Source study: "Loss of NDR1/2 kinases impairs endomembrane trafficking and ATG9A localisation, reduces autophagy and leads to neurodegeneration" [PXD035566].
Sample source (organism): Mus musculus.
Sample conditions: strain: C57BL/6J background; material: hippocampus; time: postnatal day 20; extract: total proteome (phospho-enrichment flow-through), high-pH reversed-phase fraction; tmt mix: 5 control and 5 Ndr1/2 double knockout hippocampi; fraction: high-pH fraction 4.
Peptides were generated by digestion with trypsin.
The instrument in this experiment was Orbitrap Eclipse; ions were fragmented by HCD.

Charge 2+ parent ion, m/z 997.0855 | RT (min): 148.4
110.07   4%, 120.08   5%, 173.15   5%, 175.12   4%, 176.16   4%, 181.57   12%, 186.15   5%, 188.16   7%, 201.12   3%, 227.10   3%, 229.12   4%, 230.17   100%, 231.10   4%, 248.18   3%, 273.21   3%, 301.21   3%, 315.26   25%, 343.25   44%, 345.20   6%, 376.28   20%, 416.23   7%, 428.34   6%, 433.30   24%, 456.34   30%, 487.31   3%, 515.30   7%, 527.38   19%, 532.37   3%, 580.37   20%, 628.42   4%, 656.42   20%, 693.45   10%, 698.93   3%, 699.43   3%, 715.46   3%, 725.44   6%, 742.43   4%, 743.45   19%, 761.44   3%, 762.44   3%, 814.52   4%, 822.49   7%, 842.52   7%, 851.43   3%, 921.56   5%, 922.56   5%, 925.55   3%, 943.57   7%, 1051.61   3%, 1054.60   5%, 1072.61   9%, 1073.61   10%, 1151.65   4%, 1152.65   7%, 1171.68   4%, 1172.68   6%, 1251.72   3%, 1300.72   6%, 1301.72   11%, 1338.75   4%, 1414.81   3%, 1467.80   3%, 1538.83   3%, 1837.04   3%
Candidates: {"[+229.1629]-LLAESVTEVEIFGK[+229.1629]": "confident"}
Share of listed intensity explained: 76%
Cleavages seen: 13 of 13
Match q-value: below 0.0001
From protein: Cytoplasmic dynein 1 heavy chain 1 (Dync1h1, Q9JHU4)
Residues: 1714-1727
Observed mass: 1992.156 Da
Order not shown by the fragments: none
Ion assignments: 120.08 is Imm-F | 201.12 is int(VT) | 229.12 is int(EV) | 230.17 is cleaved tag | 231.10 is int(TE) | 315.26 is a1 | 343.25 is b1 | 376.28 is y1 | 428.34 is a2 | 433.30 is y2 | 456.34 is b2 | 527.38 is b3 | 580.37 is y3 | 628.42 is a4 | 656.42 is b4 | 693.45 is y4 | 715.46 is a5 | 725.44 is b5-H2O | 743.45 is b5 | 814.52 is a6 | 822.49 is y5 | 842.52 is b6 | 921.56 is y6 | 922.56 is y6 M+1 | 925.55 is b7-H2O | 943.57 is b7 | 1054.60 is b8-H2O | 1072.61 is b8 | 1073.61 is b8 M+1 | 1151.65 is y8 | 1171.68 is b9 | 1300.72 is b10